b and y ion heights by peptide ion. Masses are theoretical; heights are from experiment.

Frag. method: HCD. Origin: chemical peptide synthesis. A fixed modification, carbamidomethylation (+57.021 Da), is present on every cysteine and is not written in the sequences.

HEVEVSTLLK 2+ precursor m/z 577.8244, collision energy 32
147.11 49 y(1)
260.20 42 y(2)
267.11 100 b(2)
297.65 3 b(5) 2+
341.16 1 b(6) 2+
366.18 20 b(3)
373.28 12 y(3)
474.33 9 y(4)
495.22 25 b(4)
561.36 17 y(5)
594.29 30 b(5)
660.43 14 y(6)
681.32 10 b(6)
782.37 30 b(7)
789.47 23 y(7)
888.54 71 y(8)
895.45 29 b(8)
1008.54 8 b(9)
1017.58 47 y(9)

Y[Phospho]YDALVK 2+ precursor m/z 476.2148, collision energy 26
147.11 38 y(1)
246.18 28 y(2)
359.27 13 y(3)
407.10 26 b(2)
430.30 21 y(4)
522.13 12 b(3)
545.33 100 y(5)
593.16 13 b(4)
706.25 9 b(5)
708.39 31 y(6)
805.32 3 b(6)

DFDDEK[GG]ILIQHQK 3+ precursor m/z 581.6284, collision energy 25
147.11 4 y(1)
263.10 13 b(2)
275.17 4 y(2)
327.19 1 y(5) 2+
378.13 3 b(3)
383.73 3 y(6) 2+
412.23 7 y(3)
440.27 2 y(7) 2+
540.29 10 y(4)
545.76 3 b(8) 2+
561.34 5 y(8) 2+
625.86 3 y(9) 2+
653.37 18 y(5)
683.38 19 y(10) 2+
740.89 100 y(11) 2+
766.46 18 y(6)
814.43 2 y(12) 2+
864.34 5 b(6)
879.54 5 y(7)
977.42 23 b(7)
1090.51 4 b(8)

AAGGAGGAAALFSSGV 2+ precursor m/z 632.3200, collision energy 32
118.09 52 y(1)
143.08 20 b(2)
175.11 100 y(2)
200.10 8 b(3)
257.12 26 b(4)
262.14 52 y(3)
328.16 38 b(5)
349.17 30 y(4)
385.18 7 b(6)
442.20 20 b(7)
496.24 23 y(5)
513.24 35 b(8)
584.28 40 b(9)
609.32 7 y(6)
655.32 77 b(10)
751.40 5 y(8)
768.40 75 b(11)
915.47 14 b(12)

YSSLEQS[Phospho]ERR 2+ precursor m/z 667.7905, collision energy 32
175.12 96 y(1)
251.10 46 b(2)
331.22 100 y(2)
338.13 35 b(3)
451.22 12 b(4)
460.26 27 y(3)
499.23 14 y(7) 2+
542.74 33 y(8) 2+
580.26 21 b(5)
627.26 28 y(4)
708.32 8 b(6)
755.32 20 y(5)
884.36 25 y(6)
997.45 12 y(7)
1084.48 17 y(8)
1171.51 7 y(9)

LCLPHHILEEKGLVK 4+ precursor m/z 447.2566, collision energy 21
274.12 26 b(2)
337.22 16 y(6) 2+
379.69 5 b(6) 2+
389.24 16 y(10) 3+
416.29 5 y(4)
434.92 16 y(11) 3+
467.27 37 y(12) 3+
504.97 79 y(13) 3+
514.82 5 y(9) 2+
547.30 5 b(14) 3+
557.30 16 b(9) 2+
558.31 100 y(14) 3+
583.35 11 y(10) 2+
700.41 26 y(12) 2+

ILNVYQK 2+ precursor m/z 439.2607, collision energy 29
147.11 38 y(1)
227.18 20 b(2)
275.17 17 y(2)
326.18 3 y(5) 2+
341.22 5 b(3)
438.23 40 y(3)
537.30 19 y(4)
651.35 100 y(5)
764.43 68 y(6)

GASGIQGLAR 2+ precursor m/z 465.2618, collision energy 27
129.07 14 b(2)
175.12 7 y(1)
216.10 7 b(3)
246.16 9 y(2)
272.66 5 y(5) 2+
273.12 12 b(4)
329.21 6 y(6) 2+
359.24 4 y(3)
386.20 13 b(5)
401.23 15 y(8) 2+
416.26 55 y(4)
436.75 1 y(9) 2+
514.26 1 b(6)
544.32 100 y(5)
657.40 18 y(6)
714.43 32 y(7)
801.46 31 y(8)

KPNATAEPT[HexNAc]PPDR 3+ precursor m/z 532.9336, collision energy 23
175.12 16 y(1)
226.15 17 b(2)
242.63 52 y(4) 2+
340.20 3 b(3)
356.68 10 b(7) 2+
387.20 8 y(3)
405.21 12 b(8) 2+
411.24 4 b(4)
443.22 17 y(6) 2+
484.25 92 y(4)
512.28 8 b(5)
583.32 24 b(6)
712.36 100 b(7)
885.43 4 y(6)

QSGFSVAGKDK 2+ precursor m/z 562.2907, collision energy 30
147.11 31 y(1)
216.10 26 b(2)
262.14 32 y(2)
273.12 9 b(3)
352.70 7 y(7) 2+
390.23 8 y(3)
420.19 5 b(4)
426.23 7 y(8) 2+
447.26 48 y(4)
454.75 9 y(9) 2+
489.24 7 b(10) 2+
498.26 11 y(10) 2+
518.29 100 y(5)
617.36 45 y(6)
677.33 9 b(7)
704.39 90 y(7)
851.46 17 y(8)
908.48 63 y(9)
977.47 11 b(10)
995.52 37 y(10)

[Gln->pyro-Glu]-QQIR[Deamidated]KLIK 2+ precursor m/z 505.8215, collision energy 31
147.11 96 y(1)
240.10 45 b(2)
260.20 37 y(2)
329.73 3 y(5) 2+
353.18 33 b(3)
373.28 32 y(3)
386.28 13 y(6) 2+
501.38 100 y(4)
510.27 5 b(4)
638.36 7 b(5)
658.46 22 y(5)
751.45 28 b(6)
771.55 10 y(6)
864.53 13 b(7)